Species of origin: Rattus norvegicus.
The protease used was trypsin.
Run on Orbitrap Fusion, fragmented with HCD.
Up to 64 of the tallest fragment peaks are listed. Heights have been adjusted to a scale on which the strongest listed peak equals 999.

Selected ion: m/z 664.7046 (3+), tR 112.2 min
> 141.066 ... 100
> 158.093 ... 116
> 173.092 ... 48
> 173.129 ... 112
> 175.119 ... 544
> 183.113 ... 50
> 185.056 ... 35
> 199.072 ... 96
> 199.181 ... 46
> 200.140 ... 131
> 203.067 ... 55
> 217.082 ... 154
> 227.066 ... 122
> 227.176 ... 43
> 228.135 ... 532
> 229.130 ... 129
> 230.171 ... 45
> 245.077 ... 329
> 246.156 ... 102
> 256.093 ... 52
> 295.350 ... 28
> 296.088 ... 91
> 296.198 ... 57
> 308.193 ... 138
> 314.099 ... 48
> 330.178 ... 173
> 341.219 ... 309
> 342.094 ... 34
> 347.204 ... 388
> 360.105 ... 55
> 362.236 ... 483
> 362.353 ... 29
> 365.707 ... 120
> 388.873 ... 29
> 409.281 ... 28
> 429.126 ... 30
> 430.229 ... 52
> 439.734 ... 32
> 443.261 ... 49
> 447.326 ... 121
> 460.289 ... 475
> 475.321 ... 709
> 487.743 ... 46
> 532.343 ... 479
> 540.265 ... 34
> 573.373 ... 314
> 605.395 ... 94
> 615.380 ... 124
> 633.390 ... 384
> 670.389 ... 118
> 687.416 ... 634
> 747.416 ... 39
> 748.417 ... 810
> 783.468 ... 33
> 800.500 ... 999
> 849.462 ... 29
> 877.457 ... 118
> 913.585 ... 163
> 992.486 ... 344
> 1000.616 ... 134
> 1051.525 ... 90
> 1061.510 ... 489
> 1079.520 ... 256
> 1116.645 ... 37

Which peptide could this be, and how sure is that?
{"[+304.2071]-GLGTDEDSILNLLTAR": 0.99}

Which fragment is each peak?
158.093 = y1-NH3, 173.092 = internal-TA, 175.119 = y1, 185.056 = internal-DS-H2O, 199.072 = internal-TD-H2O, 199.181 = internal-IL-CO, 200.140 = internal-LN-CO, 203.067 = internal-DS, 217.082 = internal-TD, 227.066 = internal-DE-H2O, 227.176 = internal-IL, 228.135 = internal-LN, 229.130 = y2-NH3, 245.077 = internal-DE, 246.156 = y2, 330.178 = y3-NH3, 341.219 = internal-ILN, 342.094 = internal-DED-H2O, 347.204 = y3, 360.105 = internal-DED, 362.236 = b1, 443.261 = y4-NH3, 447.326 = a2, 460.289 = y4, 475.321 = b2, 532.343 = b3, 573.373 = y5, 605.395 = a4, 615.380 = b4-H2O, 633.390 = b4, 670.389 = y6-NH3, 687.416 = y6, 748.417 = b5, 783.468 = y7-NH3, 800.500 = y7, 849.462 = a6, 877.457 = b6, 913.585 = y8, 992.486 = b7, 1000.616 = y9, 1051.525 = a8, 1061.510 = b8-H2O, 1079.520 = b8

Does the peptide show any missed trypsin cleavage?
No.